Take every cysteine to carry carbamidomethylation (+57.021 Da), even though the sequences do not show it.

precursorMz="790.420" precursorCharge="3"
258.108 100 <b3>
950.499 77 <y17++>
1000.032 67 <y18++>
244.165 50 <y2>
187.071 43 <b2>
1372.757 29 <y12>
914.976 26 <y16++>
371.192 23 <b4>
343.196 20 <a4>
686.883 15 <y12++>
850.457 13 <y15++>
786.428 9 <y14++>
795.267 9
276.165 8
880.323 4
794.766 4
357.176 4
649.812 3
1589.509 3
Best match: GEAIVAEQAQPVYLRDNVATPK
Assignment confidence: 90%
Could also be: -
Elemental formula: C104H169N29O34
Theoretical neutral mass: 2368.2387 Da
Backbone bonds with an ion: 9 of 21
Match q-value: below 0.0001
Protein match: tRNA threonylcarbamoyladenosine biosynthesis protein TsaB (tsaB, Q88MR3)
Residues: 201-222
Precursor neutral mass: 2368.238 Da
Order not shown by the fragments: G1-E2, A9-Q10, P11-T20, P21-K22

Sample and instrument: The sample was sourced from Pseudomonas putida KT2440. Conditions of this sample: strain: PaW85 (KT2440 isogenic); material: whole cells; genotype: wild type; medium: M9 glucose + casamino acids; time: mid-log phase. Cleavage enzyme: trypsin. Acquisition instrument: LTQ Orbitrap XL.